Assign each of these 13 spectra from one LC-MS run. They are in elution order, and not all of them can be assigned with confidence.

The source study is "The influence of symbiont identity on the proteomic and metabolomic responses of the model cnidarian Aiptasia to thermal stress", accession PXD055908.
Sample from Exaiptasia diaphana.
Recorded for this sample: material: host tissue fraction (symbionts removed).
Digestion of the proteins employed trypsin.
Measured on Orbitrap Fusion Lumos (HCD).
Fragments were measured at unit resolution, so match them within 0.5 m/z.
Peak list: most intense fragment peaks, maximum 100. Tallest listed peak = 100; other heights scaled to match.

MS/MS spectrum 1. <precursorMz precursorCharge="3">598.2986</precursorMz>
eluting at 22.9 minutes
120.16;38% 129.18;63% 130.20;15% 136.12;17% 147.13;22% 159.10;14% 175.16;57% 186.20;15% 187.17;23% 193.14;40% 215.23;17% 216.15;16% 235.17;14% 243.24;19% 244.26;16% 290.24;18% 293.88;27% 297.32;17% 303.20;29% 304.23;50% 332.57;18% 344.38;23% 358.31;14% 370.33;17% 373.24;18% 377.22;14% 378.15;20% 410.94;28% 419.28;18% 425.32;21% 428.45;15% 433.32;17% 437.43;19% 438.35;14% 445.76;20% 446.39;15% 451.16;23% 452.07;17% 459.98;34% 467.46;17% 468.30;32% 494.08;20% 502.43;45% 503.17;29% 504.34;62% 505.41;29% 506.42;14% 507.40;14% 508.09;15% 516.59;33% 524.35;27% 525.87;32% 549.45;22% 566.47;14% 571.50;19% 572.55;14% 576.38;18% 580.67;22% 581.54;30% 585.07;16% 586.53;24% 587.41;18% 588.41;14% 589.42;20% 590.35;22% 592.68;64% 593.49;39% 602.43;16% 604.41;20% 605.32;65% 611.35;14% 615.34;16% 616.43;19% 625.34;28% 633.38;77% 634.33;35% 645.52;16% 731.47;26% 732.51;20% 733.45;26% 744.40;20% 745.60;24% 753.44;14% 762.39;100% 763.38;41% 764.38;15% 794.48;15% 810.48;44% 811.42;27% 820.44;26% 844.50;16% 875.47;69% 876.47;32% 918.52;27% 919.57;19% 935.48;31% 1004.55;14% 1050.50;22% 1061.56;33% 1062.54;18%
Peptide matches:
1. (+57.02)-YRKVQGELEEAEER (0.60)
2. something else (0.40)
Precursor neutral mass: 1791.874 Da
Peak assignments: y6 762.39 | y5 633.38 | y7 875.47 | parent-H2O+++ 592.68 | y4 504.34 | y1 175.16 | y2 304.23 | y6 iso1 763.38 | a1 193.14 | y5 iso1 634.33 | b7++ 459.98 | y9 1061.56 | b8++ 516.59 | y7 iso1 876.47 | b7 918.52 | b12++ 745.60 | b4 604.41 | y6-H2O 744.40 | b7 iso1 919.57 | y9 iso1 1062.54 | a4 576.38 | immonium Y 136.12 | y3 433.32 | b10++ 645.52 | y5-H2O 615.34 | y8 1004.55 | b2 377.22

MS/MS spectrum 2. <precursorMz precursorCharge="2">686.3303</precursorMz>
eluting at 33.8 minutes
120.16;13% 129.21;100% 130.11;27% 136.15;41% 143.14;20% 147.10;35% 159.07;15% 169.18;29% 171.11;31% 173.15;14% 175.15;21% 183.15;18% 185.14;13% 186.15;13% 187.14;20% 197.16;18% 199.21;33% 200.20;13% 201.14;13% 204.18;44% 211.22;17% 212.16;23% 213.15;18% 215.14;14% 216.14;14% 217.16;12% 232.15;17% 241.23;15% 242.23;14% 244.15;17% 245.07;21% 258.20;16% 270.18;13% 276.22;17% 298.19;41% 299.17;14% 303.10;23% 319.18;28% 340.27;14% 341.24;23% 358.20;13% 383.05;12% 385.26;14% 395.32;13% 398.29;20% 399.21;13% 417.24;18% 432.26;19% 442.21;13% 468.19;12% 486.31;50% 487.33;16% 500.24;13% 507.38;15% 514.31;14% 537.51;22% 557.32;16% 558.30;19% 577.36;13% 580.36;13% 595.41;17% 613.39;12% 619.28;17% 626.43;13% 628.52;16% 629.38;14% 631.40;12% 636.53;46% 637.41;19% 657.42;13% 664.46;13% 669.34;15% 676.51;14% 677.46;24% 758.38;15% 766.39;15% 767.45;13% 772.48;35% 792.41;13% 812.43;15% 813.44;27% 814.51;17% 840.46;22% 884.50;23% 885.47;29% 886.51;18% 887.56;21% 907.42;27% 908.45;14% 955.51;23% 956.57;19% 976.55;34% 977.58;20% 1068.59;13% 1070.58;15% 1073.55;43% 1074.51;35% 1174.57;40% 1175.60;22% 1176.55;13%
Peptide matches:
1. VPTGEEYYIDGK isolated at M+1 (0.99)
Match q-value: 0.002
Precursor neutral mass: 1370.646 Da (M+1 peak)
Peak assignments: y1-H2O 129.21 | y11++ 636.53 | y2 204.18 | y9 1073.55 | immonium Y 136.15 | b3 298.19 | y10 1174.57 | y1 147.10 | y9 iso1 1074.51 | a2 169.18 | y3 319.18 | y10 iso1 1175.60 | y9++ 537.51 | y7 887.56 | y2-NH3 187.14 | y4 432.26 | b2 197.16 | y5 595.41 | y6 or b7-H2O 758.38 | a3 270.18 | y5-H2O 577.36 | b6 613.39

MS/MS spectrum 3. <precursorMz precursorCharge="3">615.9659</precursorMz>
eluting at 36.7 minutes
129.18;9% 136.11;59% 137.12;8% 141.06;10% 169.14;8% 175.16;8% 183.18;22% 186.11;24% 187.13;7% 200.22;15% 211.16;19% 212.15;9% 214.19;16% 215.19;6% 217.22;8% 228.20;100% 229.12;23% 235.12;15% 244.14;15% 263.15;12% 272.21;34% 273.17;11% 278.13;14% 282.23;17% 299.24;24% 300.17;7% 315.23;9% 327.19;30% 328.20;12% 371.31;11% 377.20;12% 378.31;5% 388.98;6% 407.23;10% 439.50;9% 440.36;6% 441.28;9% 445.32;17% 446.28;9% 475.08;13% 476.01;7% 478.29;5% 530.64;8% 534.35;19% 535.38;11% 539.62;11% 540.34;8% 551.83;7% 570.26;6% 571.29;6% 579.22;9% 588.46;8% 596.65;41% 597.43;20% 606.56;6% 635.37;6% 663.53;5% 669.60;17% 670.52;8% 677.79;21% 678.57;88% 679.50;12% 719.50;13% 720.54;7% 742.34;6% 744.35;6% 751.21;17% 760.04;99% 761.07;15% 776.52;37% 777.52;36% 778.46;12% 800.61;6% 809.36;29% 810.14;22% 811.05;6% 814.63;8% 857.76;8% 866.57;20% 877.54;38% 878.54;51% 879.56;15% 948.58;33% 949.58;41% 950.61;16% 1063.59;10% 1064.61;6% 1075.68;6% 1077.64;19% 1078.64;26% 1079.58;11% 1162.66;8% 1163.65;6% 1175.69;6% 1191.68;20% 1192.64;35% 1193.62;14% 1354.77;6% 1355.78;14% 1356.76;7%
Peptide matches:
1. STTSNYLISTDATDLSR isolated at M+1 (0.50)
2. STTSN(+0.98)YLISTDATDLSR (0.10)
3. IGQPNSAVMDLADYHSK (0.05)
4. something else (0.35)
Precursor neutral mass: 1844.876 Da (M+1 peak)
Peak assignments for the first candidate: immonium Y 136.11 | y8 878.54 | b9-H2O 949.58 | y11++ 596.65 | b3-H2O 272.21 | y10 1078.64 | y12++ 677.79 | y11 1191.68 | b9-H2O iso1 950.61 | y2-H2O 244.14 | b13 1355.78 | b4 377.20 | y10 iso1 1079.58 | y1 175.16 | b13 iso1 1356.76 | y12 1354.77

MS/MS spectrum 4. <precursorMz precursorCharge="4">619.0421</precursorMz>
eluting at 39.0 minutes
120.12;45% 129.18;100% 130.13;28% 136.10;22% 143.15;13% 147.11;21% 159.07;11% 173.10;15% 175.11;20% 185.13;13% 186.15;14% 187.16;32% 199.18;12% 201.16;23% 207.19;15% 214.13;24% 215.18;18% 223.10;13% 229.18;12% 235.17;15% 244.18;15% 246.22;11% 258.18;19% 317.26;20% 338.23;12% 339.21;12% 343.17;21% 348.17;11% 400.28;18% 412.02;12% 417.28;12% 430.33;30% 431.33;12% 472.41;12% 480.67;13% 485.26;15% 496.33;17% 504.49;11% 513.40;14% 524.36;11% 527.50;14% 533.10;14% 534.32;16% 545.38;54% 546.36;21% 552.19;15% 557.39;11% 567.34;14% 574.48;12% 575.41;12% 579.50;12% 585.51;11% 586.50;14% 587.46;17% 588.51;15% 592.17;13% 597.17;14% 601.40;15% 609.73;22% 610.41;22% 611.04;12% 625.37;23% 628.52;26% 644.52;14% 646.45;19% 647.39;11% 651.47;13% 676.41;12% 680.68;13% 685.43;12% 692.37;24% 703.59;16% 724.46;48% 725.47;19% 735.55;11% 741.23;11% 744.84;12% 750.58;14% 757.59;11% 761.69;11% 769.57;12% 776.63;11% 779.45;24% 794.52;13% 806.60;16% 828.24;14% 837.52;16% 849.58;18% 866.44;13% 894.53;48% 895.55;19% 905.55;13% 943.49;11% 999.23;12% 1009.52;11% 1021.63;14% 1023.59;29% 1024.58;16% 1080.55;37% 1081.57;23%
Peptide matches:
1. M(+15.99)SIQDTESAHKQFSSSFDLAAR isolated at M+1 (0.99)
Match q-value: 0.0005
Precursor neutral mass: 2472.139 Da (M+1 peak)
Peak assignments: y5 545.38 | immonium F 120.12 | y4 430.33 | b6 or y6 692.37 | y7 779.45 | y5 iso1 546.36 | y3 317.26 | y1 175.11 | b2 235.17 | y8 866.44 | y18++ 999.23 | y2-NH3 229.18 | y4 iso1 431.33 | b3 348.17 | y2 246.22

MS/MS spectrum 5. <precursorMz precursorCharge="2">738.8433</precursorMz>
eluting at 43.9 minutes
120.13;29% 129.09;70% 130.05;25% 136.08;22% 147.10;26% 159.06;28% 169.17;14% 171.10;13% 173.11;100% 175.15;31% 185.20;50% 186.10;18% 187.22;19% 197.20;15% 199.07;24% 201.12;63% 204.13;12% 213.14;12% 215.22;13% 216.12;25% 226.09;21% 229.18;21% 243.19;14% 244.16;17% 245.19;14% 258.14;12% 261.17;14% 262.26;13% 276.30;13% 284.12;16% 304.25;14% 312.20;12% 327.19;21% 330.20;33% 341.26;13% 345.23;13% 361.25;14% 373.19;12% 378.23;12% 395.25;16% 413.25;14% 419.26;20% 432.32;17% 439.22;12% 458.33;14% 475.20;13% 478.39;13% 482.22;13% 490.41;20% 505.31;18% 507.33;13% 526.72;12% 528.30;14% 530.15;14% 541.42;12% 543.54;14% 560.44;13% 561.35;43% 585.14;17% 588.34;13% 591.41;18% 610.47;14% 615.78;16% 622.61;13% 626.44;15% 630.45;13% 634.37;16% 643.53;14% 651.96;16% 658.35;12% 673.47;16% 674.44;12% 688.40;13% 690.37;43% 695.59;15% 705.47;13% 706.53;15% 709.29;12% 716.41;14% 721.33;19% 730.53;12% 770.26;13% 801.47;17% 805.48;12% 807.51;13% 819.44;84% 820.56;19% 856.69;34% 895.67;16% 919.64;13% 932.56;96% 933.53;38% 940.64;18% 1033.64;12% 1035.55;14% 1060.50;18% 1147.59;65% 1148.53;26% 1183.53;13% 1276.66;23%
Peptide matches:
1. SLESQLEEAEE(+57.02)R (0.40)
2. SLESQLEEAE(+57.02)ER (0.35)
3. something else (0.25)
Same sequence; the site is what is uncertain.
Precursor neutral mass: 1475.672 Da
Peak assignments for the first candidate: a2 173.11 | y7 932.56 | y6 819.44 | y9 1147.59 | b2 201.12 | y4 561.35 | y5 690.37 | y7 iso1 933.53 | b3 330.20 | y1 175.15 | y9 iso1 1148.53 | y10 1276.66 | y3 490.41 | y6 iso1 820.56 | y8 1060.50 | y11++ 695.59 | b5-NH3 528.30 | y2 361.25 | b3-H2O 312.20 | b6 658.35

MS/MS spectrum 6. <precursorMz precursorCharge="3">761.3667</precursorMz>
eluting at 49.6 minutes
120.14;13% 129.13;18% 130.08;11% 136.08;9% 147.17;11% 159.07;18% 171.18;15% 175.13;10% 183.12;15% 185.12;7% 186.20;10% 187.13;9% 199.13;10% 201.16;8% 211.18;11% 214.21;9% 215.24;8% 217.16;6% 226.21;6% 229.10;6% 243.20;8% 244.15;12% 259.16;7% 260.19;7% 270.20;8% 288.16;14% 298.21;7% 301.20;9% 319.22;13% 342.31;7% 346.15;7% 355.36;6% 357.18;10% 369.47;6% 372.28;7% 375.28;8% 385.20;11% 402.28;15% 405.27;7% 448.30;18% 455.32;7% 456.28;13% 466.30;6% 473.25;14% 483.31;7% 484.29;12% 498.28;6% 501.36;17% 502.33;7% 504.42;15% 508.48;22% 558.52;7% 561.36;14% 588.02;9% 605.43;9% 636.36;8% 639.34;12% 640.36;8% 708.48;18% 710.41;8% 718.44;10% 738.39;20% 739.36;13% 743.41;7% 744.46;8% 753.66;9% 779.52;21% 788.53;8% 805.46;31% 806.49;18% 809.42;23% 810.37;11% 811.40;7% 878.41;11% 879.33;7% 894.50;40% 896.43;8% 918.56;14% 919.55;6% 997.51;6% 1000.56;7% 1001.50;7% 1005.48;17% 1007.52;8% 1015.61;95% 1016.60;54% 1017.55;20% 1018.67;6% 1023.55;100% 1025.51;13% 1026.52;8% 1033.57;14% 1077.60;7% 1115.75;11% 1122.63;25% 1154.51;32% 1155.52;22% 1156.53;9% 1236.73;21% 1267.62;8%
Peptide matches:
1. NTH(+57.02)NDVASEEIPLSLTEAER (0.60)
2. NTHND(+57.02)VASEEIPLSLTEAER (0.05)
3. (+57.02)-NTHNDVASEEIPLSLTEAER (0.05)
4. something else (0.30)
Same sequence; the site is what is uncertain.
Precursor neutral mass: 2281.078 Da
Peak assignments for the first candidate: y9 1015.61 | y9 iso1 1016.60 | b10 1154.51 | y7 805.46 | b7 809.42 | b10 iso1 1155.52 | y9++ 508.48 | b6 738.39 | y7 iso1 806.49 | y4 or b9-H2O++ 504.42 | y8 918.56 | b9 1025.51 | b5 639.34 | b8-H2O 878.41 | b7 iso1 810.37 | b2-NH3 199.13 | y6 718.44 | y1 175.13 | y5 605.43 | b9 iso1 1026.52 | b11 1267.62 | y3 375.28 | a6 710.41 | b8 896.43 | y7-NH3 788.53 | b9-H2O 1007.52 | b7++ 405.27 | y8 iso1 919.55

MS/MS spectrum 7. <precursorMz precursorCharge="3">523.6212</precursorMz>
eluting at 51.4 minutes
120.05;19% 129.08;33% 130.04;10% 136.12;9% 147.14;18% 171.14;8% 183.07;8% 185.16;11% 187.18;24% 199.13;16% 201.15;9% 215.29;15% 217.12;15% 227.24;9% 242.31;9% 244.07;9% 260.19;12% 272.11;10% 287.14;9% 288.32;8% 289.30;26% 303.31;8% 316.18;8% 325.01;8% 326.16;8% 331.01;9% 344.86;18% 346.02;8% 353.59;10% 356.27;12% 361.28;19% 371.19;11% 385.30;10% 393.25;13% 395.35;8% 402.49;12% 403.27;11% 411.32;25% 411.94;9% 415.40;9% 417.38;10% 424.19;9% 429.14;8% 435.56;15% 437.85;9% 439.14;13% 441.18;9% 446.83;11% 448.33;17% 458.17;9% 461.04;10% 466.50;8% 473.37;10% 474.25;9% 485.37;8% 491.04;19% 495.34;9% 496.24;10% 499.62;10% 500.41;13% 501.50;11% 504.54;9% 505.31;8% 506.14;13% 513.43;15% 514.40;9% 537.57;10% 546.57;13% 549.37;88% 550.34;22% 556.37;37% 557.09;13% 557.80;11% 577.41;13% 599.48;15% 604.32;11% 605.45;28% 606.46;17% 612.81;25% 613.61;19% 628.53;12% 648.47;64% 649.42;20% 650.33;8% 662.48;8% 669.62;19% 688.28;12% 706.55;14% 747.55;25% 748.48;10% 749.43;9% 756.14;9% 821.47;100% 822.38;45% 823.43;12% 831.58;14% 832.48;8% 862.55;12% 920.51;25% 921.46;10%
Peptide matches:
1. FRGPFTDVVTSTLK isolated at M+1 (0.99)
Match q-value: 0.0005
Precursor neutral mass: 1567.842 Da (M+1 peak)
Peak assignments: b7 821.47 | y5 549.37 | y6 648.47 | b7 iso1 822.38 | y1-H2O 129.08 | b5 605.45 | y7 747.55 | b8 920.51 | b7++ 411.32 | y5 iso1 550.34 | y6 iso1 649.42 | y3 or b3 361.28 | y1 147.14 | y4 448.33 | y2 260.19 | y8 862.55 | b11++ or y11++ 604.32 | y7 iso1 748.48 | b8 iso1 921.46 | b8++ 461.04 | b5++ 303.31 | y6++ 325.01

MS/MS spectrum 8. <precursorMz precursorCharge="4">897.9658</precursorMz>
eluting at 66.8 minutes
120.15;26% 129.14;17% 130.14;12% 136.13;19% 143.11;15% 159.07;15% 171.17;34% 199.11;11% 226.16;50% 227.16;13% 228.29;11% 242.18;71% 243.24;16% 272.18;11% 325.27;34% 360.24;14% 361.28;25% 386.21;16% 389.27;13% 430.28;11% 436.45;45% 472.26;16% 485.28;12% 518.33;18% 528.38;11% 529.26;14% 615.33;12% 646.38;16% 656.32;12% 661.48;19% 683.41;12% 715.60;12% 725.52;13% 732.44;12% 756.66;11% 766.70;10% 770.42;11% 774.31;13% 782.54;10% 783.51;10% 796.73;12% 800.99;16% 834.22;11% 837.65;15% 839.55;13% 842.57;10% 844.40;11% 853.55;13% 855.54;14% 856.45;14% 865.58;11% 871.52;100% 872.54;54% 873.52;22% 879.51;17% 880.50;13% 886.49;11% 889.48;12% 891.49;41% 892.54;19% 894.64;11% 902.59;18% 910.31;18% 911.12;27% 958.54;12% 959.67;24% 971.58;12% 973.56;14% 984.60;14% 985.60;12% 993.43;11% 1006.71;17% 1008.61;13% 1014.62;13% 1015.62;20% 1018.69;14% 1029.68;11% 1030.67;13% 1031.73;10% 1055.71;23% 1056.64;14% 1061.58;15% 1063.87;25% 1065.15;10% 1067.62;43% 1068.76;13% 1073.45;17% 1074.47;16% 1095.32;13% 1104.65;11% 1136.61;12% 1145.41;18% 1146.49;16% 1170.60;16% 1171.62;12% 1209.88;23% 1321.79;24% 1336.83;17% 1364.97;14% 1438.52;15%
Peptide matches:
1. VAAFPQVFGPGVEYNAETAKDIIDAIPQKGGQEK isolated at M+1 (0.90)
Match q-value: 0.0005
Precursor neutral mass: 3587.834 Da (M+1 peak)
Peak assignments: y8 871.52 | b3 242.18 | y8 iso1 872.54 | y8++ 436.45 | y30+++ 1067.62 | y25+++ 891.49 | b2 171.17 | immonium F 120.15 | a4 361.28 | y20++ 1063.87 | y10 1055.71 | y22++ or b23++ 1209.88 | immonium Y 136.13 | y21++ 1145.41 | y5 518.33 | y1-H2O 129.14 | y19++ 1006.71 | y3-H2O 386.21 | y6 646.38 | y11 or b12 1170.60 | y27++ 1438.52 | y26++ 1364.97 | y9 984.60 | y10 iso1 1056.64 | b10 1014.62 | b4 389.27 | y10++ 528.38

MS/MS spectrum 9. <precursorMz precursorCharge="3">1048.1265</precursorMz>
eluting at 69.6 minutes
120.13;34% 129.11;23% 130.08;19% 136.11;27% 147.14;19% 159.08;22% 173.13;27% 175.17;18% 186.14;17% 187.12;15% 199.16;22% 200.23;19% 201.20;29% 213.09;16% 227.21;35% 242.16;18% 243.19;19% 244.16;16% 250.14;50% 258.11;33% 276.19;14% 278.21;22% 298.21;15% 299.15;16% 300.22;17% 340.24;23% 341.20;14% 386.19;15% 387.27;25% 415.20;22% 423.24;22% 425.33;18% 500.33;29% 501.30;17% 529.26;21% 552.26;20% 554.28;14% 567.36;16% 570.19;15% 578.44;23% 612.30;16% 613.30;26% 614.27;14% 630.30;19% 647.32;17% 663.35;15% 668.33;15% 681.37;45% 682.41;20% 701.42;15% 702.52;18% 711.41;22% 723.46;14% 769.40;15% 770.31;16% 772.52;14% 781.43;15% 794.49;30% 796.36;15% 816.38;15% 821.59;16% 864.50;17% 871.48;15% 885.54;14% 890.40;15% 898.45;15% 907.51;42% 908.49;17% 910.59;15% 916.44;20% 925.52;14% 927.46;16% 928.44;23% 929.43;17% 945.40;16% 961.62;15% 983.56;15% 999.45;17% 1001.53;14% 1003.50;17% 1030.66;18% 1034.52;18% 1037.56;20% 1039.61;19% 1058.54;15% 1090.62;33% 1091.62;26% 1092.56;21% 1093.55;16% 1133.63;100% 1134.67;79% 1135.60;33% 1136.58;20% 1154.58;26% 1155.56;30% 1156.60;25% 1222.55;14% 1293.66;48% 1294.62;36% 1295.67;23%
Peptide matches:
1. NYPDSDNTWEAQEGLQC(+57.02)PELIEEFEK isolated at M+1 (0.95)
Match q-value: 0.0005
Precursor neutral mass: 3141.358 Da (M+1 peak)
Peak assignments: y9 1133.63 | y9 iso1 1134.67 | a2 250.14 | y10 1293.66 | y5 681.37 | y7 907.51 | y10 iso1 1294.62 | immonium F 120.13 | y6 794.49 | immonium Y 136.11 | y1-H2O 129.11 | immonium W 159.08 | y3 423.24 | y11++ or b12++ 711.41 | b2 278.21 | y4 552.26 | y5 iso1 682.41 | y1 147.14 | y10++ or b11++ 647.32 | y7 iso1 908.49 | y9++ 567.36 | b8-NH3 890.40 | y5-H2O 663.35 | y13++ 796.36 | b10 1222.55 | y2 276.19

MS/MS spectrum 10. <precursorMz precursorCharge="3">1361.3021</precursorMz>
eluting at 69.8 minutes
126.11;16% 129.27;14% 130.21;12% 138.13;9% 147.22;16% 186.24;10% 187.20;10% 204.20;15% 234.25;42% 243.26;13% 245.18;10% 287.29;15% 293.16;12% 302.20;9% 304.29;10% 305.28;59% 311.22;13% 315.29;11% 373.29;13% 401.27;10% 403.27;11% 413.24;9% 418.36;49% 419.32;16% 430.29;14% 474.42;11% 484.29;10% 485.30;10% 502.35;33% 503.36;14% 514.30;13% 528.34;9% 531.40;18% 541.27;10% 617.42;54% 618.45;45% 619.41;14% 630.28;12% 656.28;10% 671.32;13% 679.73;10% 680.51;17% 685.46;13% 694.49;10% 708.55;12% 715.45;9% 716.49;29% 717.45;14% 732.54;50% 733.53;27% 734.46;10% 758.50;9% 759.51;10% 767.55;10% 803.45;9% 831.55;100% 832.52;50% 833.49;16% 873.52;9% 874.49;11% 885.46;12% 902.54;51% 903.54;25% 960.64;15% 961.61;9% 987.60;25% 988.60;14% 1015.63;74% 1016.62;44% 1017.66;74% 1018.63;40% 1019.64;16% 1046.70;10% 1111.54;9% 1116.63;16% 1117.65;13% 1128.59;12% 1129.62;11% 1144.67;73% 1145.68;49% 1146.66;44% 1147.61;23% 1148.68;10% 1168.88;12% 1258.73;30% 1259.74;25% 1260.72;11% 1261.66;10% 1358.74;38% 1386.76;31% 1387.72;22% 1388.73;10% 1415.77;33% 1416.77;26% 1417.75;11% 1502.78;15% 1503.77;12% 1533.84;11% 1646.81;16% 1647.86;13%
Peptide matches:
1. FRVVDVDALENQFEDEQGEDVGSSGPDEGEVNSLLASK isolated at M+1 (0.75)
2. FRVVDVDALEN(+0.98)QFEDEQGEDVGSSGPDEGEVNSLLASK (0.20)
Deamidation and a 13C precursor both add about 1 Da.
Precursor neutral mass: 4080.884 Da (M+1 peak)
Peak assignments for the first candidate: y8 or b7 831.55 | y10 1017.66 | b9 1015.63 | b10 1144.67 | y3 305.28 | b5 617.42 | b8 902.54 | y7 732.54 | b10 iso1 1145.68 | y4 418.36 | y6 618.45 | y11 1146.66 | b9 iso1 1016.62 | y2 234.25 | y10 iso1 1018.63 | y13 1358.74 | b4 502.35 | y14 1415.77 | b12 1386.76 | b11 1258.73 | b6 716.49 | y7 iso1 733.53 | y14 iso1 1416.77 | b8 iso1 903.54 | a9 987.60 | b11 iso1 1259.74 | y11 iso1 1147.61 | b12 iso1 1387.72 | y5 531.40 | y1 147.22 | y4 iso1 419.32 | y17 1646.81 | b2-NH3 or y3-H2O 287.29 | y15 1502.78 | y9 960.64 | b4 iso1 503.36 | y6 iso1 619.41 | b6 iso1 717.45 | y17 iso1 1647.86 | y14++ 708.55 | y15 iso1 1503.77 | b20++ 1168.88 | a4 474.42 | b13 or y29++ 1533.84 | b3 403.27 | y12 1261.66 | b2 304.29 | y4-NH3 401.27 | b18++ 1046.70 | b13++ 767.55 | y18++ 873.52 | y7-NH3 715.45 | y9 iso1 961.61

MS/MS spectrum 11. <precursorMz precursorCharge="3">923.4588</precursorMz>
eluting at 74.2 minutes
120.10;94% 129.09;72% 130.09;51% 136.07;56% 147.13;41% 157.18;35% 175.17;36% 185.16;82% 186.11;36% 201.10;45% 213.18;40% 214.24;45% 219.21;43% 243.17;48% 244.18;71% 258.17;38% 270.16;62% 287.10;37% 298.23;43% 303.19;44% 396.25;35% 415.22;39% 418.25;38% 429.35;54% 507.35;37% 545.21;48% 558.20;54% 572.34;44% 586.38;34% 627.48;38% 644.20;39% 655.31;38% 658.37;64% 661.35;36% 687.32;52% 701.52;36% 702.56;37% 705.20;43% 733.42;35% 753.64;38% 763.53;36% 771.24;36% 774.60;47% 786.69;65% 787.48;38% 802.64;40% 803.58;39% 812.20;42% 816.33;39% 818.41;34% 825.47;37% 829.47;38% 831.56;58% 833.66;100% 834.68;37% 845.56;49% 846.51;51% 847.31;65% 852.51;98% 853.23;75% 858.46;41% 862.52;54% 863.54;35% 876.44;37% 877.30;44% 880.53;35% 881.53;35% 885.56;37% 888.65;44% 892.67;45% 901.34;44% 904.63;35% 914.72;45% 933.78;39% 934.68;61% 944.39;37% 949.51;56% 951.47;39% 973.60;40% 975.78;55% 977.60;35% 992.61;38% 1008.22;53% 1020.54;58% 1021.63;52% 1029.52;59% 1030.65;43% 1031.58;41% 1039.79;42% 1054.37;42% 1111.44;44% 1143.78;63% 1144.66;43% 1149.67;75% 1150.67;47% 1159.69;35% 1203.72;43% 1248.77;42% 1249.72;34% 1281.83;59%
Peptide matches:
1. LVGPDGSQM(+15.99)DFNELVEAYKLIEQR isolated at M+1 (0.98)
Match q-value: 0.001
Precursor neutral mass: 2767.355 Da (M+1 peak)
Peak assignments: immonium F 120.10 | a2 185.16 | y9 1149.67 | y5 658.37 | y19++ 1143.78 | b3 270.16 | y8 1020.54 | y7 949.51 | immonium Y 136.07 | y4 545.21 | y9 iso1 1150.67 | b9 901.34 | y2 303.19 | y10 1248.77 | b2 213.18 | y14++ 876.44 | y1 175.17

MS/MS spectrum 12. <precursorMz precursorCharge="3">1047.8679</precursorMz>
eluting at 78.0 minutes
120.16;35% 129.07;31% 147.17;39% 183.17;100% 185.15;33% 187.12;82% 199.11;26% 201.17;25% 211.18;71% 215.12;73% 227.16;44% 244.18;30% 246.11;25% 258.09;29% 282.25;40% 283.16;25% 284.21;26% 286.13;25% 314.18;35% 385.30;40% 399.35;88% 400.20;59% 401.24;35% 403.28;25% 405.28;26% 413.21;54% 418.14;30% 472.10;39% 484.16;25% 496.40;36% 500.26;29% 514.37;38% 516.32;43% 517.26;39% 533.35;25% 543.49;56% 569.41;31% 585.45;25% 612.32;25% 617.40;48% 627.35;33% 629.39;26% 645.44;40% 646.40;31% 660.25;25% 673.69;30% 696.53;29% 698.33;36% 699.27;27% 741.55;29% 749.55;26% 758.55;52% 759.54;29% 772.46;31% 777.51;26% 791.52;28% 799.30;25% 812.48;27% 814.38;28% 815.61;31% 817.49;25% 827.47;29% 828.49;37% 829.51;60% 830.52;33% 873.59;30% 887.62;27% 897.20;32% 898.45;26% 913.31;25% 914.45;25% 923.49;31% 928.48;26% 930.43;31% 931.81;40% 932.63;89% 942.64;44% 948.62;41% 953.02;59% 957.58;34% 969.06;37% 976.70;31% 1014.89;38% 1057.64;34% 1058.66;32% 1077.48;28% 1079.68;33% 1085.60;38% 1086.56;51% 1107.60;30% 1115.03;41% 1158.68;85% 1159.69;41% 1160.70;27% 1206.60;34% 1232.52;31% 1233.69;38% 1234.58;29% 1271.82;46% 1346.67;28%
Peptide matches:
1. DVAPEGETLAETNANLDEITDLALELQKK isolated at M+1 (0.99)
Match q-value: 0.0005
Precursor neutral mass: 3140.582 Da (M+1 peak)
Peak assignments: y10 1158.68 | a2 187.12 | b2 215.12 | y7 829.51 | y6 758.55 | y11 1271.82 | y8 942.64 | y4 516.32 | y20++ 1115.03 | y10 iso1 1159.69 | y5 645.44 | y3-H2O 385.30 | y1 147.17 | b7 698.33 | y9 1057.64 | y7 iso1 830.52 | y19++ 1079.68 | y6 iso1 759.54 | y6-NH3 741.55 | y7-NH3 812.48 | y3 403.28 | b8 799.30 | b3 286.13

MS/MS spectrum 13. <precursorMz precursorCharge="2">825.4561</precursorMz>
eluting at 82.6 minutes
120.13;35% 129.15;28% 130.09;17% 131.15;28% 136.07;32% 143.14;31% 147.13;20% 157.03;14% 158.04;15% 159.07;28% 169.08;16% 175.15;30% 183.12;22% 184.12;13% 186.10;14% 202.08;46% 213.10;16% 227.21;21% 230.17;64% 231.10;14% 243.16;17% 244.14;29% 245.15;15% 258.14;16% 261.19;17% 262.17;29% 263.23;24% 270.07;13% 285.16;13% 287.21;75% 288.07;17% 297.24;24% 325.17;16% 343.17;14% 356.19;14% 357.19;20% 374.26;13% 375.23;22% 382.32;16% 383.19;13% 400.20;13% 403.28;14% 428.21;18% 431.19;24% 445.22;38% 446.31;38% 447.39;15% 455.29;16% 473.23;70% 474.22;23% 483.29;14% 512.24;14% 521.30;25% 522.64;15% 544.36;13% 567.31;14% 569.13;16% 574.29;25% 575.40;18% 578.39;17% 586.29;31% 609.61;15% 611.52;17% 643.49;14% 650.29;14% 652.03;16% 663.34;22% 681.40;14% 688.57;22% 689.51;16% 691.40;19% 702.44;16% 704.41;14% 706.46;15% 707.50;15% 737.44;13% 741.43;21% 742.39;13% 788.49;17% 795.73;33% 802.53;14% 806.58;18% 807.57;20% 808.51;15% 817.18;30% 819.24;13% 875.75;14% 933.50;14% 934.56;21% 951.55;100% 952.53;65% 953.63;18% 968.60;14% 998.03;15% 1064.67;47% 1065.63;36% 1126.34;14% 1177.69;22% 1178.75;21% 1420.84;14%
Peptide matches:
1. (+57.02)-TAGWILPIGYFLNK (0.75)
2. something else (0.25)
Precursor neutral mass: 1648.898 Da
Peak assignments: y8 951.55 | b3 287.21 | b4 473.23 | y8 iso1 952.53 | b2 230.17 | y9 1064.67 | a2 202.08 | a4 445.22 | y9 iso1 1065.63 | immonium F 120.13 | immonium Y 136.07 | b5 586.29 | y2-NH3 244.14 | a1 131.15 | y1-H2O 129.15 | y4 521.30 | b4 iso1 474.22 | y10 1177.69 | y8-NH3 934.56 | y6 741.43 | y1 147.13 | y3-NH3 357.19 | y2 261.19 | y2-H2O 243.16 | b4-H2O 455.29 | b6-H2O 681.40 | y12 1420.84 | y3 374.26